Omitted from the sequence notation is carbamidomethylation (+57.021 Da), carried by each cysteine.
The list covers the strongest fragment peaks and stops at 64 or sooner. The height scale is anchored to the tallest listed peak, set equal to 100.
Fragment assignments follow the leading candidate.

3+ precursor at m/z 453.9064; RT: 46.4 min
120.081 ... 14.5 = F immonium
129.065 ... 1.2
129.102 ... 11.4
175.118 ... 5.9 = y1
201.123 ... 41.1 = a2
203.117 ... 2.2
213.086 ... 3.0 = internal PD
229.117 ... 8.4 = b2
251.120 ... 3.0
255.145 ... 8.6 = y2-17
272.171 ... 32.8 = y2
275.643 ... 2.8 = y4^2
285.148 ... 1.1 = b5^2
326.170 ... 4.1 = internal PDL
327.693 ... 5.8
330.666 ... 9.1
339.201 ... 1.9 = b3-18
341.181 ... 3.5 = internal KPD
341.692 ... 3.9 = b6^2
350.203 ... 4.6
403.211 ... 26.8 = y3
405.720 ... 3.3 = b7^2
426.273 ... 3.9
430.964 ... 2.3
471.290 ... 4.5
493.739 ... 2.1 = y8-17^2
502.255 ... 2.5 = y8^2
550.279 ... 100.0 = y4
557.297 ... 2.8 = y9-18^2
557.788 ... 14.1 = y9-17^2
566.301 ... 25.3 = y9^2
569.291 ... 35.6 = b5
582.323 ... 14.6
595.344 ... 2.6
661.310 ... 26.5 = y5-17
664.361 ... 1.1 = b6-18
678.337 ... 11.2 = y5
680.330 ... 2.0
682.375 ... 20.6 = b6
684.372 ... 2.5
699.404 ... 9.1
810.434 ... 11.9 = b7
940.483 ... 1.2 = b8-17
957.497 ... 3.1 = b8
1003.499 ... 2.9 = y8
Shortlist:
#1 DIKPDLQFMPR [very strong]
Molecular formula: C61H98N16O17S | Error: -3.1 ppm | Explained intensity: 84% | Protein match: Cadherin-8 (CDH8, P55286) | Measured neutral mass: 1358.697 Da | Order not shown by the fragments: D1-I2, P4-D5

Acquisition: The analysed material came from Homo sapiens. The digesting enzyme was trypsin. How were the ions fragmented? By HCD.